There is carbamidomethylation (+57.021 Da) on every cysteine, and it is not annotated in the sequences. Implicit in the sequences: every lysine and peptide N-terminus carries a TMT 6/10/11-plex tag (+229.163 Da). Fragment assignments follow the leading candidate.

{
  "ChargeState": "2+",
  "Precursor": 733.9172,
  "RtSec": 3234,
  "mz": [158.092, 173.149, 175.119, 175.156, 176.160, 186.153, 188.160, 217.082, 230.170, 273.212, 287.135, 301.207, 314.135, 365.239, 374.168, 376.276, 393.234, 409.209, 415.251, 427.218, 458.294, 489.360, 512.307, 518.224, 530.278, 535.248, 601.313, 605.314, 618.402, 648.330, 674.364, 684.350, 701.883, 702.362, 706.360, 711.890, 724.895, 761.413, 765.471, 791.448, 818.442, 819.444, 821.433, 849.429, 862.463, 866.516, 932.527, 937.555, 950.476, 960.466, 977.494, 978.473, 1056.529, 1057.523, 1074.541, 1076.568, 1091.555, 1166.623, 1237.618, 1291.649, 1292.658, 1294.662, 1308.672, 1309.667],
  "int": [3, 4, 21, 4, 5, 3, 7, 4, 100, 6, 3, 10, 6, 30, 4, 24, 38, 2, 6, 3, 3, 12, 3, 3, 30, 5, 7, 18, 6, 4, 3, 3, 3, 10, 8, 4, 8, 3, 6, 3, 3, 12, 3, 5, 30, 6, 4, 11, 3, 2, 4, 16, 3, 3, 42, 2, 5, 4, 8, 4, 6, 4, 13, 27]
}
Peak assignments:
- 376.276: y1 +K
- 489.360: y2 +I
- 618.402: y3 +E
- 765.471: y4 +F
- 866.516: y5 +T
- 937.555: y6 +A
- 1166.623: y8 +ND
- 301.207: b1 +A
- 415.251: b2 +N
- 530.278: b3 +D
- 601.313: b4 +A
- 702.362: b5 +T
- 849.429: b6 +F
- 978.473: b7 +E
- 1091.555: b8 +I
- 684.350: b5-H2O
- 960.466: b7-H2O
- 273.212: a1
- 674.364: a5
- 821.433: a6
- 950.476: a7
- 230.170: cleaved tag
Sequence: ANDATFEIK (secure)
Mods: only the fixed ones | Error: +1.1 ppm | Bonds covered: 8 of 8 | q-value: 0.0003 | Peptide ends: one end was not made by the enzyme | Residues whose order the peaks leave open: none

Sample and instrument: Organisms in this study: Homo sapiens and Mus musculus. The proteins underwent trypsin digestion. Fragmentation | HCD.